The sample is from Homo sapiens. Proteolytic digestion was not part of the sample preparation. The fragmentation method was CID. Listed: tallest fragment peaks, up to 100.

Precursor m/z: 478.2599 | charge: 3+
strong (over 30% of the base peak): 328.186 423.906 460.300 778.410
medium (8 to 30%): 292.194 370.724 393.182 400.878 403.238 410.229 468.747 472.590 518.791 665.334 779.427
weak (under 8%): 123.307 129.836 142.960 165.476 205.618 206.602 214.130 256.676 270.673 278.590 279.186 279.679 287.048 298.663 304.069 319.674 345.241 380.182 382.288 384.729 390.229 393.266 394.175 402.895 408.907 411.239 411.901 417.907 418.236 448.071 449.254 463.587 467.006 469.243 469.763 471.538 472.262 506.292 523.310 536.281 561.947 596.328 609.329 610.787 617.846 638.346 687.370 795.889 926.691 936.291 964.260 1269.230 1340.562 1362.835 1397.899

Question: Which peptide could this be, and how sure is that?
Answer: RRNLDIERPTY
Conf.: 99%
Other possibilities: none close

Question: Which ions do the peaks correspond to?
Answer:
205.62 → b3-NH3++
214.13 → b3++
270.67 → b4++
319.67 → b5-NH3++
328.19 → b5++
380.18 → y3+
384.73 → b6++
410.23 → b3-NH3+
449.25 → b7++
472.26 → p-H2O+++
472.59 → p-NH3+++
518.79 → b8-NH3++
523.31 → b4-NH3+
536.28 → y4+
665.33 → y5+
778.41 → y6+

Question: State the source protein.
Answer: Tubulin alpha-1A chain (TUBA1A, Q71U36), residues 214 to 224; it is shared, with other genes numbering 6.

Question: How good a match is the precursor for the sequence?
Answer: With a calculated m/z of 478.2600, the error comes to -0.3 ppm.

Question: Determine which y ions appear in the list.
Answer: y3, y4, y5 and y6.

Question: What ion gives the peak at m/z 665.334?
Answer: The ion observed at m/z 665.334 is y5+. It represents the last 5 residues (ERPTY), charge 1+.